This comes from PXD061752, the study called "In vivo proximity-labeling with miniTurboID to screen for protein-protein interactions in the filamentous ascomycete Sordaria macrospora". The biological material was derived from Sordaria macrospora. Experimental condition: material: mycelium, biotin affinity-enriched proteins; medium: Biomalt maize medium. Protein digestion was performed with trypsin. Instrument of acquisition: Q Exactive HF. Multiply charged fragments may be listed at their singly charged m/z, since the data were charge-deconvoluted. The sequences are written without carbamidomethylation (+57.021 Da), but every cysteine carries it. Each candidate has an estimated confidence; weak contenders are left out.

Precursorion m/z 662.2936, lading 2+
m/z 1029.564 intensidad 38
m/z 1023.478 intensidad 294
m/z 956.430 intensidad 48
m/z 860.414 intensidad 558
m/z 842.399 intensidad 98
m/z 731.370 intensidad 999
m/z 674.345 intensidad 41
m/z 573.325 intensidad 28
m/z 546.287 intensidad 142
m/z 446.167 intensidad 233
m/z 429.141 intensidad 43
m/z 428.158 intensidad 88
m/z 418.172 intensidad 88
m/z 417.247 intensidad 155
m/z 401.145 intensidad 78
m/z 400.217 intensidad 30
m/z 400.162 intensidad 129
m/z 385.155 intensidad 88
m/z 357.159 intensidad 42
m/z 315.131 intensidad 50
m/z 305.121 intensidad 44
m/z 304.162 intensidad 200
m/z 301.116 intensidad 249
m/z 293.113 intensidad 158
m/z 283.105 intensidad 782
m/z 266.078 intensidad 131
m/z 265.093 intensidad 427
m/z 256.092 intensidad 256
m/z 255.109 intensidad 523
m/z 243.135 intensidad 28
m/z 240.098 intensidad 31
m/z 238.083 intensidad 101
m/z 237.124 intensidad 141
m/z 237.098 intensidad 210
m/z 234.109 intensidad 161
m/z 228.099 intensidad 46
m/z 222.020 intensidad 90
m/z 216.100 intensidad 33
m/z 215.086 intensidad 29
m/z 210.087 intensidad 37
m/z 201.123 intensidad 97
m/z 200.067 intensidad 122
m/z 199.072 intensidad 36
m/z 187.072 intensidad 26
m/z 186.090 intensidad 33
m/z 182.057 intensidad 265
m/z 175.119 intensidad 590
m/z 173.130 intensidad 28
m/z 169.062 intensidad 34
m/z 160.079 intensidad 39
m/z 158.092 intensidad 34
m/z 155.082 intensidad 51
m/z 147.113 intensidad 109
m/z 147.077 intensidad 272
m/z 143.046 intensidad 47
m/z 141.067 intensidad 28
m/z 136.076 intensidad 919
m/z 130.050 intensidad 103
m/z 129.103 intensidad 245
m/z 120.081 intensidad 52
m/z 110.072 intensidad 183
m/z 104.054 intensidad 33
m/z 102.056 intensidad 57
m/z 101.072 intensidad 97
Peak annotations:
175.119	y1 +R
304.162	y2 +E
417.247	y3 +L
546.287	y4 +E
674.345	y5 +Q
731.370	y6 +G
860.414	y7 +E
1023.478	y8 +Y
143.046	b1 +[Formyl]-N
200.067	b2 +G
301.116	b3 +T
158.092	y1-NH3
400.217	y3-NH3
842.399	y7-H2O
182.057	b2-H2O
283.105	b3-H2O
446.167	b4-H2O
169.062	internal-EG-H2O
186.090	internal-GQ
187.072	internal-EG
243.135	internal-EL
293.113	internal-YE
315.131	internal-EGQ
101.072	immonium Q
102.056	immonium E
136.076	immonium Y
ID: [Formyl]-NGTYEGQELER
Reliability: probable
PTMs: formylation on the N-terminus
Formula: C54H82N16O23
Theoretical neutral mass: 1322.5739 Da
Mass error: -0.9 ppm
Intensity explained: 60%
Organism: Sordaria macrospora
Order not shown by the fragments: none